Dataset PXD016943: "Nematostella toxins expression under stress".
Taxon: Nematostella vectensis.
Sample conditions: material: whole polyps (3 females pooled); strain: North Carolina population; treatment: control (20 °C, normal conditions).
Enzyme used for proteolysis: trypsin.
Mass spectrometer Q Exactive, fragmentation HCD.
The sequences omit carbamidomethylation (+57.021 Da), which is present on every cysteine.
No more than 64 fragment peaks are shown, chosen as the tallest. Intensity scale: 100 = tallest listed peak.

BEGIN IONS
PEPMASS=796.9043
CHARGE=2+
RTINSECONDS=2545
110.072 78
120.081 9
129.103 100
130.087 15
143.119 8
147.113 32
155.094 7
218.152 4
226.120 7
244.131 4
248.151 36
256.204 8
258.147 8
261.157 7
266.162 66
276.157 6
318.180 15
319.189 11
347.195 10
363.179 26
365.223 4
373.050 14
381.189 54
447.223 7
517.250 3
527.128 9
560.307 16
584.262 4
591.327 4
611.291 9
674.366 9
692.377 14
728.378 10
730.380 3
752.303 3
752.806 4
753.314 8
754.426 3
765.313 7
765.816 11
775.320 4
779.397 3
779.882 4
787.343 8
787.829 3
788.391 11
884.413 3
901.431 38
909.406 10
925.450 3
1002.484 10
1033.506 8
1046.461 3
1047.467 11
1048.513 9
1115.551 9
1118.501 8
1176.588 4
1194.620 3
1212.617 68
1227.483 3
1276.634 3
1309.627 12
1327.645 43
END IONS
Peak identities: imm H at 110.072 | y1-H2O at 129.103 | y1-NH3 at 130.087 | y1 at 147.113 | y2-NH3 at 244.131 | b2-H2O at 248.151 | y2 at 261.157 | b2 at 266.162 | y3 at 318.180 | b3-H2O at 363.179 | b3 at 381.189 | y4 at 447.223 | b9(2+) at 517.250 | y5 at 560.307 | internal PEDIE at 584.262 | b5 at 591.327 | b6-H2O at 674.366 | b6 at 692.377 | y13(2+) at 728.378 | y7-NH3 at 787.343 | parent-NH3(2+) at 788.391 | y8-NH3 at 884.413 | y8 at 901.431 | y9 at 1002.484 | b9 at 1033.506 | y10 at 1115.551 | y11-H2O at 1194.620 | y11 at 1212.617 | y12-H2O at 1309.627 | y12 at 1327.645
Leading candidate: HKDPLTPEDIEGNK, 99%
Molecular formula: C68H109N19O25
Error: +6.2 ppm
Backbone bonds with an ion: 11 of 13
Order taken from the database: P7-D9